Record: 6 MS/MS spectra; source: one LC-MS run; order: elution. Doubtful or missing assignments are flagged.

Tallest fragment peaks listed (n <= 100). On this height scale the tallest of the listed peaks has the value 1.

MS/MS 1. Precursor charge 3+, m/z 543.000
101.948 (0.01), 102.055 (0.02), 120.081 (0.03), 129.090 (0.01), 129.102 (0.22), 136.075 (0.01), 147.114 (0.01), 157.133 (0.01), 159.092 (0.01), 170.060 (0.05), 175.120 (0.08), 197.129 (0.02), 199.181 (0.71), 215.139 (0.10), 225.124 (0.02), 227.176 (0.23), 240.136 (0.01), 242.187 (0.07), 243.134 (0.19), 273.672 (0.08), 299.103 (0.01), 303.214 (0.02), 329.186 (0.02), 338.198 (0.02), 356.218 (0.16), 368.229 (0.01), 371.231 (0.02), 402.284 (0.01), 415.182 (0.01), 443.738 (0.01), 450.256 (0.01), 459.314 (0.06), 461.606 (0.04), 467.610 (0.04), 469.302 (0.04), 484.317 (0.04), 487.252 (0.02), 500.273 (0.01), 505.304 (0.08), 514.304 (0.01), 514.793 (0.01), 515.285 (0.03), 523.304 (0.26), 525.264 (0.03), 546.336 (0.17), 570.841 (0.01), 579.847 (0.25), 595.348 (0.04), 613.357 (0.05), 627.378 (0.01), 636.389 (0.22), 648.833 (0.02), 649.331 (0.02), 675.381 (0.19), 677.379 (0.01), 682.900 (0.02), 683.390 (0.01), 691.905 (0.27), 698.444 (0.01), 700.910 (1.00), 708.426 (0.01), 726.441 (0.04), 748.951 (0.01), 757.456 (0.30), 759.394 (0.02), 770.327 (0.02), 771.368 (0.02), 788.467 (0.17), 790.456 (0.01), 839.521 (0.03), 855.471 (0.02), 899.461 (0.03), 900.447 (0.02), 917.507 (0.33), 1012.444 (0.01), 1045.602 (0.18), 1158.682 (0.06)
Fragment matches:
175.12 → y1 +R
303.21 → y2 +K
402.28 → y3 +V
546.34 → y5 +SG
273.67 → y5²⁺
675.38 → y6 +E
788.47 → y7 +I
917.51 → y8 +E
1045.60 → y9 +K
523.30 → y9²⁺
1158.68 → y10 +I
579.85 → y10²⁺
636.39 → y11²⁺ +I
700.91 → y12²⁺ +E
467.61 → y12³⁺
757.46 → y13²⁺ +I
505.30 → y13³⁺
227.18 → b2 +II
356.22 → b3 +E
469.30 → b4 +I
839.52 → b7 +IKE
613.36 → b11²⁺
329.19 → y6-H2O²⁺
450.26 → y8-H2O²⁺
514.30 → y9-H2O²⁺
514.79 → y9-NH3²⁺
570.84 → y10-H2O²⁺
627.38 → y11-H2O²⁺
691.91 → y12-H2O²⁺
199.18 → a2
215.14 → internal-IE-CO
225.12 → internal-IE-H2O
242.19 → internal-IK
243.13 → internal-IE
371.23 → internal-IKE
484.32 → internal-EIIK
500.27 → internal-KEIE
102.06 → imm E
Call: IIEIIKEIESGVKR (confidence 99%)
Calculated mass: 1625.9716 Da | Bonds covered: 12 of 13 | Protein match: Fumarate hydratase (fumA, Q6M0Y8) | Position in protein: 81-94 | Species: Methanococcus maripaludis | Order taken from the database: S10-G11

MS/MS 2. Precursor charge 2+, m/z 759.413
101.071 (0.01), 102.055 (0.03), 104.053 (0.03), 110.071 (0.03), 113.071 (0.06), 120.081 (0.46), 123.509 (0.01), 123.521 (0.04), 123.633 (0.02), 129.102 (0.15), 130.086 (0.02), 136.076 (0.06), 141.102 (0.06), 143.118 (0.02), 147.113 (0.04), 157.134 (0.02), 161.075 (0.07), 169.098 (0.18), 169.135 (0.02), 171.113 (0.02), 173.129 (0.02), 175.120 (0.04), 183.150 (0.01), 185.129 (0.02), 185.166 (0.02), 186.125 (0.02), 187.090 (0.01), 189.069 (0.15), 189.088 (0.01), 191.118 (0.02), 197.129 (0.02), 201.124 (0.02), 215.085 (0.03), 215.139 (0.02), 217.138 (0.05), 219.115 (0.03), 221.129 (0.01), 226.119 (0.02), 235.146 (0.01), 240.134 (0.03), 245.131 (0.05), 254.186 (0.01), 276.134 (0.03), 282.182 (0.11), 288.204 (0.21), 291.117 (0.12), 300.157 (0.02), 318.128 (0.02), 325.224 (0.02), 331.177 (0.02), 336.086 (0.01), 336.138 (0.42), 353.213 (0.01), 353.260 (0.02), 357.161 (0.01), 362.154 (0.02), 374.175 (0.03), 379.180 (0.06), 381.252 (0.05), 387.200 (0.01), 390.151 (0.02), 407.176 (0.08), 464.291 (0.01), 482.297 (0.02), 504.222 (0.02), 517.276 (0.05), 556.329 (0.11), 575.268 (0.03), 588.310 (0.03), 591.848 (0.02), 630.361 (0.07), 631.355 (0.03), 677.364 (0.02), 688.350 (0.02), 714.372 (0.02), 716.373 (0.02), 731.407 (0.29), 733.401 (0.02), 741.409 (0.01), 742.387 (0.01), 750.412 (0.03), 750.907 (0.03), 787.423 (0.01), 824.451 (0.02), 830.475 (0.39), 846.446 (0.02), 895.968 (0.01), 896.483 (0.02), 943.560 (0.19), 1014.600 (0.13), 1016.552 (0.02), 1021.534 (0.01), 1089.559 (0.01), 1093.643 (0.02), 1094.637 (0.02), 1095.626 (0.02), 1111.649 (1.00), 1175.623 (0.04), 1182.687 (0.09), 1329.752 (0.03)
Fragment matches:
175.12 → y1 +R
288.20 → y2 +L
517.28 → y4 +ND
630.36 → y5 +I
731.41 → y6 +T
830.48 → y7 +V
943.56 → y8 +I
1014.60 → y9 +A
1111.65 → y10 +P
556.33 → y10²⁺
1182.69 → y11 +A
591.85 → y11²⁺
1329.75 → y12 +F
189.07 → b2 +GM
336.14 → b3 +F
407.18 → b4 +A
575.27 → b6 +PA
688.35 → b7 +I
787.42 → b8 +V
1093.64 → y10-H2O
318.13 → b3-H2O
161.08 → a2
379.18 → a4
750.41 → prec-H2O²⁺
750.91 → prec-NH3²⁺
141.10 → internal-AP-CO
157.13 → internal-AI-CO
169.10 → internal-AP
173.13 → internal-VT-CO
185.13 → internal-AI
191.12 → internal-FA-CO
197.13 → internal-TI-H2O
201.12 → internal-VT
215.14 → internal-TI
219.12 → internal-FA
240.13 → internal-APA
282.18 → internal-PAI
381.25 → internal-PAIV
482.30 → internal-PAIVT
104.05 → imm M
120.08 → imm F
1094.64 → y10-H2O iso1
Call: GMFAPAIVTINDLR (confidence 99%)
Calculated mass: 1516.8072 Da | Bonds covered: 11 of 13 | Protein match: Methenyltetrahydromethanopterin cyclohydrolase (mch, Q6LY02) | Position in protein: 286-299 | Species: Methanococcus maripaludis | Order taken from the database: G1-M2, N11-D12

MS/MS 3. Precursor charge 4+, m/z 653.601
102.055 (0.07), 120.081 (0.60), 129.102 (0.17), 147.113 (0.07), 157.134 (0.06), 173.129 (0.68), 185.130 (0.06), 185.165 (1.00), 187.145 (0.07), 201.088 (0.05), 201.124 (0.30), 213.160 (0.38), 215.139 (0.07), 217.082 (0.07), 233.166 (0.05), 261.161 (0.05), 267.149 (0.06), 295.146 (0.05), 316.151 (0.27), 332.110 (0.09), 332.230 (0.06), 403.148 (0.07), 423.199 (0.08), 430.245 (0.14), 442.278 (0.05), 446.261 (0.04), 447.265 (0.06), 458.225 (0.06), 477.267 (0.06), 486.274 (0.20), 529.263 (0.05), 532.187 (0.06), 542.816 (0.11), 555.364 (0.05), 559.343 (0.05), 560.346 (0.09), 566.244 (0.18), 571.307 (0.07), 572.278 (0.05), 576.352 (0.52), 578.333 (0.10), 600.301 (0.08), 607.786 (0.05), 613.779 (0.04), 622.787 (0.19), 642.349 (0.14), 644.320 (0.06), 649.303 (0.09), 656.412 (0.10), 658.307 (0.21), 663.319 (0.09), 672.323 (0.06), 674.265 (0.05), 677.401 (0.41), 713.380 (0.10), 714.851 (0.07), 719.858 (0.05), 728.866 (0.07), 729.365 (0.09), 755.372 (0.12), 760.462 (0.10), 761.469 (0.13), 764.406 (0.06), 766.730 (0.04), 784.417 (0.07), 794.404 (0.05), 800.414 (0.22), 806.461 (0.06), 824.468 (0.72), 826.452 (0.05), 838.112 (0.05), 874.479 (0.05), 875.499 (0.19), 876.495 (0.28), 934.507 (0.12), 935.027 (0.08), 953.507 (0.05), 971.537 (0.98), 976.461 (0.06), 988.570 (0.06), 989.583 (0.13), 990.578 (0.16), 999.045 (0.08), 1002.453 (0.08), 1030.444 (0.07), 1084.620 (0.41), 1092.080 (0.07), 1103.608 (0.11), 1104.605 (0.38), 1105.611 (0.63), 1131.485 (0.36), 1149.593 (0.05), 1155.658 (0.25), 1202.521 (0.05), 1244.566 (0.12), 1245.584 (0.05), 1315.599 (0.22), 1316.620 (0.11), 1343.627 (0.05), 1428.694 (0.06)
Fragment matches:
147.11 → y1 +K
332.23 → y3 +GK
576.35 → y5 +PF
677.40 → y6 +T
824.47 → y7 +F
971.54 → y8 +F
486.27 → y8²⁺
1084.62 → y9 +I
542.82 → y9²⁺
1155.66 → y10 +A
578.33 → y10²⁺
999.05 → y18²⁺
1092.08 → y20²⁺ +DA
1149.59 → y21²⁺ +D
766.73 → y21³⁺
800.41 → y22³⁺ +T
838.11 → y23³⁺ +L
213.16 → b2 +VL
572.28 → b11²⁺
1343.63 → b13 +AE
672.32 → b13²⁺
728.87 → b14²⁺ +I
129.10 → y1-H2O
806.46 → y7-H2O
477.27 → y8-H2O²⁺
663.32 → b13-H2O²⁺
719.86 → b14-H2O²⁺
755.37 → b15-H2O²⁺
185.17 → a2
157.13 → internal-IA-CO
185.13 → internal-IA
187.15 → internal-LT-CO
201.09 → internal-AE
215.14 → internal-LT
217.08 → internal-TD
233.17 → internal-IF-CO
261.16 → internal-IF
267.15 → internal-FF-CO
295.15 → internal-FF
332.11 → internal-TDD
403.15 → internal-TDDA
430.25 → internal-PFGK
458.23 → internal-KEAE
102.06 → imm E
120.08 → imm F
729.37 → b14²⁺ iso1
Call: VLTDDAEAAKEAEIAIFFTPFGKK (confidence 50%); VITDDAEAAKEAEIAIFFTPFGKK (confidence 50%)
These differ only by I and L, which have the same mass.

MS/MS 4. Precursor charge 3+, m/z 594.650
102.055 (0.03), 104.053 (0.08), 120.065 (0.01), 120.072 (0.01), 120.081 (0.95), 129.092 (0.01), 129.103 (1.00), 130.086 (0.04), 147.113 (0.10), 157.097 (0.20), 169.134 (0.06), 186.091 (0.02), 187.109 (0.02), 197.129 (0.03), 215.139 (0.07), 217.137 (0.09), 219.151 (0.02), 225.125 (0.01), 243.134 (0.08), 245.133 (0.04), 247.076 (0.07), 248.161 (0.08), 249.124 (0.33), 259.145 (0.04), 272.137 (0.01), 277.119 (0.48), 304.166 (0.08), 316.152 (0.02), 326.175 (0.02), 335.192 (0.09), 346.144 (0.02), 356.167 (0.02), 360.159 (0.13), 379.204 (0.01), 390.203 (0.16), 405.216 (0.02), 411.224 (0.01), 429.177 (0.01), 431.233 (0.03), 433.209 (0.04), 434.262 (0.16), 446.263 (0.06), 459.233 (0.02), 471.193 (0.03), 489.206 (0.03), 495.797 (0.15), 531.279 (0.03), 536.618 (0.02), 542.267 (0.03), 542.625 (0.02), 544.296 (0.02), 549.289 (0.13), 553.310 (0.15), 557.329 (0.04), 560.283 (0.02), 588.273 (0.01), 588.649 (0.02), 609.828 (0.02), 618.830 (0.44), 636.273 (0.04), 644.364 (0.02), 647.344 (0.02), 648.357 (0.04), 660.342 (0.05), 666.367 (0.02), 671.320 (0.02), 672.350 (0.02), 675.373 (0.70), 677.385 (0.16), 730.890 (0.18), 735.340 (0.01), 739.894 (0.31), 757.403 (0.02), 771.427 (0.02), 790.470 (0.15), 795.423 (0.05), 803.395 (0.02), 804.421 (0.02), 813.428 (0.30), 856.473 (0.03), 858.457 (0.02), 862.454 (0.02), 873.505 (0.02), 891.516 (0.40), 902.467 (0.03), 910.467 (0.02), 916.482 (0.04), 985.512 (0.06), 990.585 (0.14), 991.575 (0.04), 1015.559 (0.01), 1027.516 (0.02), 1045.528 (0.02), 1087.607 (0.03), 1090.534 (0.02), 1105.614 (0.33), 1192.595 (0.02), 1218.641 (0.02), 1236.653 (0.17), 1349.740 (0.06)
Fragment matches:
147.11 → y1 +K
248.16 → y2 +T
335.19 → y3 +S
434.26 → y4 +V
549.29 → y5 +D
677.39 → y6 +K
790.47 → y7 +L
891.52 → y8 +T
446.26 → y8²⁺
990.59 → y9 +V
495.80 → y9²⁺
1105.61 → y10 +D
553.31 → y10²⁺
1236.65 → y11 +M
618.83 → y11²⁺
1349.74 → y12 +L
675.37 → y12²⁺
739.89 → y13²⁺ +E
813.43 → y14²⁺ +F
542.63 → y14³⁺
157.10 → b2 +GV
304.17 → b3 +F
433.21 → b4 +E
130.09 → y1-NH3
531.28 → y5-H2O
873.51 → y8-H2O
1087.61 → y10-H2O
1218.64 → y11-H2O
609.83 → y11-H2O²⁺
666.37 → y12-H2O²⁺
730.89 → y13-H2O²⁺
804.42 → y14-H2O²⁺
129.10 → a2
405.22 → a4
588.65 → prec-H2O³⁺
187.11 → internal-VS
197.13 → internal-TL-H2O
215.14 → internal-TL
217.14 → internal-LM-CO
225.13 → internal-EL-H2O
243.13 → internal-EL
245.13 → internal-LM
247.08 → internal-MD
249.12 → internal-FE-CO
277.12 → internal-FE
316.15 → internal-DVT
346.14 → internal-MDV
360.16 → internal-LMD
390.20 → internal-FEL
489.21 → internal-ELMD
102.06 → imm E
104.05 → imm M
120.08 → imm F
Call: GVFELMDVTLKDVSTK (confidence 99%)
Calculated mass: 1780.9281 Da | Bonds covered: 14 of 15 | Protein match: CBS domain (MMP0908, Q6LYT0) | Position in protein: 60-75 | Species: Methanococcus maripaludis | Order taken from the database: G1-V2

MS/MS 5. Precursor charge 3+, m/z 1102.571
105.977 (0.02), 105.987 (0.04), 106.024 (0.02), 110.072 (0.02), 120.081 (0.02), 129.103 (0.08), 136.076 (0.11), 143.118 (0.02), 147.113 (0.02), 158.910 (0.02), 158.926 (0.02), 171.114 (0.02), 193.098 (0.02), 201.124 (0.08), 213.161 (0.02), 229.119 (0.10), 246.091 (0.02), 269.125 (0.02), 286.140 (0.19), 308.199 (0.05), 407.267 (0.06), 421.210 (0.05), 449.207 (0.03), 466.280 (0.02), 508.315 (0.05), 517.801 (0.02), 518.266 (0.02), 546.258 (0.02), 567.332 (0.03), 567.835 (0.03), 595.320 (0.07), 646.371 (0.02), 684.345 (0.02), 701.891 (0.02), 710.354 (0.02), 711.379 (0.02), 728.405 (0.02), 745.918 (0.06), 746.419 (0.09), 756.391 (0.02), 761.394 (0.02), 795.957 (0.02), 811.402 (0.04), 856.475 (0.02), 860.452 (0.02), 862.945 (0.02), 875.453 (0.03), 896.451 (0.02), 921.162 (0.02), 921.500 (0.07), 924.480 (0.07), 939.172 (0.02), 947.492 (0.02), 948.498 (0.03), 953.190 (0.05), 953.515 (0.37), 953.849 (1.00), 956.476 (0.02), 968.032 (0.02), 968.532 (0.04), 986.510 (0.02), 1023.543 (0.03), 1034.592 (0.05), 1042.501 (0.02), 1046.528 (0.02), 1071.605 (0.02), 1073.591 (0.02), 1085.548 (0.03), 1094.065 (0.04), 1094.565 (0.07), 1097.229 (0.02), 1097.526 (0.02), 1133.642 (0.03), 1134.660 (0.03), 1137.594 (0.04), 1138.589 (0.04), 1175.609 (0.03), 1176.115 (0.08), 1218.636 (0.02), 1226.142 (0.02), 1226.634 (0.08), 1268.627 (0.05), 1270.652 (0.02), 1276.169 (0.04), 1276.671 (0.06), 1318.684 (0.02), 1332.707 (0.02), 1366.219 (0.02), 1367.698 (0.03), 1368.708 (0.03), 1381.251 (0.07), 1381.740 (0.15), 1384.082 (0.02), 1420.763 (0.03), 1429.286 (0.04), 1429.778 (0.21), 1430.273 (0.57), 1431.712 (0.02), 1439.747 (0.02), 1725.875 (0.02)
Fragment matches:
147.11 → y1 +K
466.28 → y3 +RY
595.32 → y4 +E
710.35 → y5 +D
811.40 → y6 +T
924.48 → y7 +L
1023.54 → y8 +V
1137.59 → y9 +N
1268.63 → y10 +M
1367.70 → y11 +V
684.35 → y11²⁺
862.95 → y15²⁺
1175.61 → y21²⁺
1226.14 → y22²⁺ +T
1429.29 → y26²⁺
229.12 → b2 +DL
286.14 → b3 +G
449.21 → b4 +Y
546.26 → b5 +P
756.39 → b7 +PL
129.10 → y1-H2O
1420.76 → y26-NH3²⁺
201.12 → a2
421.21 → a4
518.27 → a5
728.41 → a7
136.08 → imm Y
1138.59 → y9 iso1
1368.71 → y11 iso1
Call: DLGYPPLVTPTSQIVGTQAVMNVLTDERYK (confidence 90%)
Calculated mass: 3304.7013 Da | Bonds covered: 18 of 29 | Protein match: Pyruvate carboxylase subunit B (pycB, Q6M0D1) | Position in protein: 329-358 | Species: Methanococcus maripaludis | Order taken from the database: D1-L2, P6-L7, P10-V15, G16-A19, R28-Y29

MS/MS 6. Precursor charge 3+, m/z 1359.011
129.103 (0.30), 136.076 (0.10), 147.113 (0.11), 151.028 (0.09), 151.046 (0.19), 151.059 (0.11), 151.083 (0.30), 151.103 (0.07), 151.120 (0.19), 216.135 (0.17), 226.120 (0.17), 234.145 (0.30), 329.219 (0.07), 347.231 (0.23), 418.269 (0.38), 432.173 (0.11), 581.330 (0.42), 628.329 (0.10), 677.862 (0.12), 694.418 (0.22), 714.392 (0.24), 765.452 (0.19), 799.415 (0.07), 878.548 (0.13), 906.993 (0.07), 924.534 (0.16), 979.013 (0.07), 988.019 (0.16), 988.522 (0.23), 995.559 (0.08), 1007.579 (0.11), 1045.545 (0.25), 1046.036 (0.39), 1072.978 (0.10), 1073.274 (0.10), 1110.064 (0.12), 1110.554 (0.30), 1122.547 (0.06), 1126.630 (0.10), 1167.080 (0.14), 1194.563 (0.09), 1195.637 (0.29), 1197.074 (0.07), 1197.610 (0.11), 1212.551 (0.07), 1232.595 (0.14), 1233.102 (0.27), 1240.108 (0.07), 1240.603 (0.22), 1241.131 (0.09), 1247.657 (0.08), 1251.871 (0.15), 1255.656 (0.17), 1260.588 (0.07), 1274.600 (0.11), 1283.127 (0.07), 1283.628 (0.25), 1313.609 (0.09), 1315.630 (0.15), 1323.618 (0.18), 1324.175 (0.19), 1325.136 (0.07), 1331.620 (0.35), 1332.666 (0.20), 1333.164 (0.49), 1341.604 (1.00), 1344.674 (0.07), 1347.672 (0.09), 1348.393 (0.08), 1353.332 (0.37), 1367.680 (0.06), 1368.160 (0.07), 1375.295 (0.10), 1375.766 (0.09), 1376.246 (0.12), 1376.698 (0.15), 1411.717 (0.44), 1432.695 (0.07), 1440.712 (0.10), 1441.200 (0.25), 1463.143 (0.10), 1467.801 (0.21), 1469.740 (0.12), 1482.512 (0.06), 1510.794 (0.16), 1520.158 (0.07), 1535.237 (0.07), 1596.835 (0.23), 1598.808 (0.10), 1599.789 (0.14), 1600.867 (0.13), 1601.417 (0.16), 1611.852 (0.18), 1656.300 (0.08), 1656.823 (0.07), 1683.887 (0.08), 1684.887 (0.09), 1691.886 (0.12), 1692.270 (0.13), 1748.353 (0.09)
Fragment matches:
147.11 → y1 +K
234.15 → y2 +S
347.23 → y3 +L
418.27 → y4 +A
581.33 → y5 +Y
694.42 → y6 +L
765.45 → y7 +A
878.55 → y8 +L
1007.58 → y9 +E
1195.64 → y11 +GM
1411.72 → y13 +SE
1510.79 → y14 +V
1611.85 → y15 +T
1240.11 → y22²⁺
714.39 → b8
924.53 → b10 +PI
995.56 → b11 +A
1255.66 → b13 +ME
628.33 → b13²⁺
677.86 → b14²⁺ +V
1467.80 → b15 +L
1596.84 → b16 +E
1683.89 → b17 +S
988.02 → b19²⁺ +KY
1045.55 → b20²⁺ +D
1110.06 → b21²⁺ +E
1167.08 → b22²⁺ +N
1232.60 → b23²⁺ +M
1283.13 → b24²⁺ +T
1332.67 → b25²⁺ +V
1440.71 → b27²⁺ +SE
129.10 → y1-H2O
329.22 → y3-H2O
226.12 → b3-H2O
979.01 → b19-H2O²⁺
1274.60 → b24-NH3²⁺
1367.68 → b26-NH3²⁺
216.14 → a3
1353.33 → prec-NH3³⁺
136.08 → imm Y
988.52 → b19²⁺ iso1
1233.10 → b23²⁺ iso1
1333.16 → b25²⁺ iso1
1684.89 → b17 iso1
Call: ATAIGSGRPIAMEVLESKYDENMTVSEGMELALYALSK (confidence 99%)
Calculated mass: 4074.0000 Da | Bonds covered: 25 of 37 | Protein match: Proteasome subunit alpha (psmA, Q6M0L9) | Position in protein: 164-201 | Species: Methanococcus maripaludis | Order taken from the database: A1-R8, P9-I10, M12-E13, K18-Y19, S26-E27, G28-M29

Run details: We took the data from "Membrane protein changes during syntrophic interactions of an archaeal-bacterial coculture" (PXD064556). The study's record names Nitratidesulfovibrio vulgaris str. Hildenborough and Methanococcus maripaludis S2. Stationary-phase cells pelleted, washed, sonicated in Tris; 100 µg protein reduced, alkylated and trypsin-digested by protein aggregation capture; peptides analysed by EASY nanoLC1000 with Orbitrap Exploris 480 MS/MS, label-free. Conditions of this sample: treatment: monoculture; material: whole cells; medium: CCMA medium, anaerobic, 37 °C; time: stationary phase. The peptides come from proteins digested with trypsin. Spectra from Orbitrap Exploris 480, fragmentation method HCD.